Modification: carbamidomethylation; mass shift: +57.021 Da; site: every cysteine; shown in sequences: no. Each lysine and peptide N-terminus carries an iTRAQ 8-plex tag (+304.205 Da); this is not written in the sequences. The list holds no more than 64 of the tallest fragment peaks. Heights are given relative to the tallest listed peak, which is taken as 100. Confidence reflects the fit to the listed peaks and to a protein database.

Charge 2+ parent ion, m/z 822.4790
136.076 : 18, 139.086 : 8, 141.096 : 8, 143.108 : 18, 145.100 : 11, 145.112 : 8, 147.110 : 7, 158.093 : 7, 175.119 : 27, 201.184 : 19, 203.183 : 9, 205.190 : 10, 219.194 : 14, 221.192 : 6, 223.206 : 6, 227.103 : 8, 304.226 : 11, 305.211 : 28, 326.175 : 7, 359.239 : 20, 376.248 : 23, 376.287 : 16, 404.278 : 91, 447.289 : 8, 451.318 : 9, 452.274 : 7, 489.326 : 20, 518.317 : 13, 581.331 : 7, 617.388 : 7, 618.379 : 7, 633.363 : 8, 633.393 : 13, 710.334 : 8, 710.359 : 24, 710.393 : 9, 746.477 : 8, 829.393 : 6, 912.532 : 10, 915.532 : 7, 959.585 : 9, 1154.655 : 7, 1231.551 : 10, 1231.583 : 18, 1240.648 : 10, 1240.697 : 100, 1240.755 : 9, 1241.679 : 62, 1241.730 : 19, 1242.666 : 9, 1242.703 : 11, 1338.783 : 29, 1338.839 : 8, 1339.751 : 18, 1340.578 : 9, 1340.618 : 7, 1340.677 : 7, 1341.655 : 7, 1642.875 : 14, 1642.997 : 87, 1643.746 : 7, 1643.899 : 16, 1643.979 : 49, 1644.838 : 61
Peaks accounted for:
m/z 175.119: y1
m/z 359.239: y3
m/z 915.532: y8
m/z 1240.697: y11
m/z 404.278: b1
m/z 158.093: y1-NH3
m/z 1338.783: b10-H2O
m/z 1339.751: b10-NH3
m/z 376.287: a1
m/z 305.211: whole tag
Possible identities:
1. VPEVLQLSDALR - 0.90
Modifications: only the fixed ones
Molecular formula: C66[13C]7H126N19[15N]O22
Calculated monoisotopic mass: 1642.9561 Da
Protein's organism: Felis catus
Observed mass: 1642.943 Da
Stretches of unproven order: P2-V4, L5-D9, A10-L11

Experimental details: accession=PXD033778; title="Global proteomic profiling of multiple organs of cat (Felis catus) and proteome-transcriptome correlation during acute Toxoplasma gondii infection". The material is from Felis catus. Sample conditions: time: 7 days post-infection. The digestion used trypsin. Note that the instrument was TripleTOF 5600.